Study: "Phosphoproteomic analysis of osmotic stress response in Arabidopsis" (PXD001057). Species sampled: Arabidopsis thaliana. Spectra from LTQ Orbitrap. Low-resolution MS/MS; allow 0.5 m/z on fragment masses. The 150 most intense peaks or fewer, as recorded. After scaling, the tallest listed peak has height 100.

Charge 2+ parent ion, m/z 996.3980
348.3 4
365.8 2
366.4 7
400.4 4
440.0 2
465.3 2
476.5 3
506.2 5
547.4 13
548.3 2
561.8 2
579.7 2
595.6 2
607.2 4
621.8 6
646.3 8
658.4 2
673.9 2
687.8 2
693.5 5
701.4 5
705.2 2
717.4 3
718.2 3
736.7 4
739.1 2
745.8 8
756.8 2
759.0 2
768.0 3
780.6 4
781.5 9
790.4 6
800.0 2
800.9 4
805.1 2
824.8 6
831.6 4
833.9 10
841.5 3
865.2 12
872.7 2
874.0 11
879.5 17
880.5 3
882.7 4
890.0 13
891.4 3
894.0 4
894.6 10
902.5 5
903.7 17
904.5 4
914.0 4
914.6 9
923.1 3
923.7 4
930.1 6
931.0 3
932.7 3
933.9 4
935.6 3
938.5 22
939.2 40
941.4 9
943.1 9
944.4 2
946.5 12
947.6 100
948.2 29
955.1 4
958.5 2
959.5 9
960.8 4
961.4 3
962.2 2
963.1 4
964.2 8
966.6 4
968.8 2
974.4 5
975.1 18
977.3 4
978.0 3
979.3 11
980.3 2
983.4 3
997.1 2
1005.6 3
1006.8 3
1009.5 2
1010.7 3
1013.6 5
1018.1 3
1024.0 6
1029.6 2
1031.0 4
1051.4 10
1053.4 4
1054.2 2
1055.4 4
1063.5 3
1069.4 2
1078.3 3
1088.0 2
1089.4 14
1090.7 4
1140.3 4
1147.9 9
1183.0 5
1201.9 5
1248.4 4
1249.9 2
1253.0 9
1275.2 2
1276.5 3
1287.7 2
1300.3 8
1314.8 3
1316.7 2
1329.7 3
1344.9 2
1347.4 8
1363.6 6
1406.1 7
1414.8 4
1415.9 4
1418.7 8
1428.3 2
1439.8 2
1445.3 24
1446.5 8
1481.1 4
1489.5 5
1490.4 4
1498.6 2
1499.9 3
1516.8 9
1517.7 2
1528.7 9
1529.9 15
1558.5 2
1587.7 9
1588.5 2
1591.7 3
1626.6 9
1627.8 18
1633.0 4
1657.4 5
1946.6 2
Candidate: DLHPDDNS[+79.9663]DGEAVAAKEE
Chance of being right: 99%
Error: +1.1 ppm
Bonds covered: 12 of 17
Measured neutral mass: 1990.781 Da
Residues the ladder does not order: L2-H3, N7-S8, G10-E11, K16-E18
Peaks accounted for:
947.6  precursor-H3PO4++
939.2  y17++
903.7  y9+
1529.9  y14+
1089.4  b9+
890.0  y17-H3PO4++
547.4  y5+
946.5  a8+
1516.8  b14+
1626.6  y15+
1587.7  b15+
1528.7  y15-H3PO4+
745.8  b15-H3PO4++
1418.7  b14-H3PO4+
646.3  y6+
366.4  b3+
790.4  b7-NH3+
693.5  b6+
974.4  b8+
348.3  b3-H2O+
1248.4  b12-H3PO4+
1415.9  y13+ M+1
1414.8  y13+
717.4  y7+
476.5  y4+
1517.7  b14+ M+1
1316.7  y13-H3PO4+
1498.6  b14-H2O+
548.3  y5+ M+1